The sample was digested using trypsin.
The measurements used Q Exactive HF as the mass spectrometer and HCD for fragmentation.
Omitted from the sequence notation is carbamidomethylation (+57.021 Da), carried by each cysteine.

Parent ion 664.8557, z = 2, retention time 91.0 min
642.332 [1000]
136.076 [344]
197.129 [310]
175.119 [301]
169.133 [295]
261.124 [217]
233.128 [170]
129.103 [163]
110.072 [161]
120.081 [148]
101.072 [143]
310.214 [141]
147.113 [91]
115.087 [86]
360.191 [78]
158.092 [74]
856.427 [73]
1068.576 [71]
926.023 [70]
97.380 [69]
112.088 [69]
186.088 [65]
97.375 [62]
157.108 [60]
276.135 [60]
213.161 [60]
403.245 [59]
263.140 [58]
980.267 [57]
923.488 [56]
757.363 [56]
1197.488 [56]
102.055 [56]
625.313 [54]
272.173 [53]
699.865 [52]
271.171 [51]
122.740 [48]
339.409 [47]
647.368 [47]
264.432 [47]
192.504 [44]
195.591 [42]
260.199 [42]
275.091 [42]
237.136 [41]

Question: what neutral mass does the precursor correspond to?
1327.697 Da, calculated as (m/z − 1.00728) × 2.

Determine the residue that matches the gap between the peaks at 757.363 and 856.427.
A difference of 99.064 is observed; it matches valine (V), residue mass 99.068.

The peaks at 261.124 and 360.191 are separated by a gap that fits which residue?
They sit 99.067 apart, and that matches valine (V) (residue mass 99.068).

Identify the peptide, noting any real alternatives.
YPVLVDPQGQGR 0.99

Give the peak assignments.
175.119: y1
642.332: y6
757.363: y7
856.427: y8
1068.576: y10
261.124: b2
360.191: b3
157.108: y1-H2O
158.092: y1-NH3
625.313: y6-NH3
233.128: a2
169.133: int PV-CO
186.088: int QG
197.129: int PV
213.161: int VL
310.214: int PVL
101.072: imm Q
112.088: imm R-NH3
136.076: imm Y

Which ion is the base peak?
The peak at m/z 642.332 belongs to y6, i.e. the last 6 residues (PQGQGR), charge 1+.

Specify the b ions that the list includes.
b2 and b3.

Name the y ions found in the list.
y1, y6, y7, y8 and y10.

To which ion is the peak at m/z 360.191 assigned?
That peak, m/z 360.191, is b3: the first 3 residues (YPV), charge 1+.